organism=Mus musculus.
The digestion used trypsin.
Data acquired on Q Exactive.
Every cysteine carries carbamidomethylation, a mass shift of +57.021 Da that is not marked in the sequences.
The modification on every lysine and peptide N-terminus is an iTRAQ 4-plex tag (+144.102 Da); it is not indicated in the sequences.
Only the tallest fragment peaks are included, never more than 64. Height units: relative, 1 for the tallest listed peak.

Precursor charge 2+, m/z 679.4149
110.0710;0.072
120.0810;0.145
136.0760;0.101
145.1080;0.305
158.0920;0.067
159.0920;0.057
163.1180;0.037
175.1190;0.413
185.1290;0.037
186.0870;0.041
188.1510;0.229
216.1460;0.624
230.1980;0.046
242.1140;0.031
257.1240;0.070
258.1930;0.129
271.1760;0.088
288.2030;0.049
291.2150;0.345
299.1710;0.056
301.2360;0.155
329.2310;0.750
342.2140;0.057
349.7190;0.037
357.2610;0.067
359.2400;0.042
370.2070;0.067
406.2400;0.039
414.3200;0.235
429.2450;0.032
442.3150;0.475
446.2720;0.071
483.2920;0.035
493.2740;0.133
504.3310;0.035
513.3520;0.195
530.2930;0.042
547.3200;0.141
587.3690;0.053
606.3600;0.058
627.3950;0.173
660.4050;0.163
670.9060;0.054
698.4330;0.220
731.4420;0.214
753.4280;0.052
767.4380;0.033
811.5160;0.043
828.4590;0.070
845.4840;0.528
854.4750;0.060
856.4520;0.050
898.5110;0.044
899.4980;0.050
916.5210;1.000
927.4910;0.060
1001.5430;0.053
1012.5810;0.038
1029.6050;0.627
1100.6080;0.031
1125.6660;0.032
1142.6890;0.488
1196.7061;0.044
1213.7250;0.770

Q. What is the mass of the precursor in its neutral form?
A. 1356.815 Da [(m/z − 1.00728) × 2].

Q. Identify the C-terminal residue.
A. The residue is arginine (R).

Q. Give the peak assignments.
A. 175.1190 y1, 288.2030 y2, 359.2400 y3, 446.2720 y4, 547.3200 y5, 660.4050 y6, 731.4420 y7, 845.4840 y8, 916.5210 y9, 1029.6050 y10, 1142.6890 y11, 216.1460 b1, 329.2310 b2, 442.3150 b3, 513.3520 b4, 627.3950 b5, 698.4330 b6, 811.5160 b7, 158.0920 y1-17, 271.1760 y2-17, 342.2140 y3-17, 429.2450 y4-17, 530.2930 y5-17, 828.4590 y8-17, 898.5110 y9-18, 899.4980 y9-17, 1012.5810 y10-17, 1125.6660 y11-17, 188.1510 a1, 301.2360 a2, 414.3200 a3, 670.9060 prec-17(2+), 185.1290 int(LA), 186.0870 int(AN), 257.1240 int(ANA), 299.1710 int(LAN), 370.2070 int(LANA), 145.1080 cleaved tag

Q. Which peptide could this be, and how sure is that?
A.
1) ALLANALTSALR, probability 0.99

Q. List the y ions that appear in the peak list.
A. y1, y2, y3, y4, y5, y6, y7, y8, y9, y10 and y11.

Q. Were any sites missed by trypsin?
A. No missed cleavages.

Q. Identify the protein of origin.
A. Transmembrane protein 33 (Tmem33, Q9CR67), residues 58 to 69.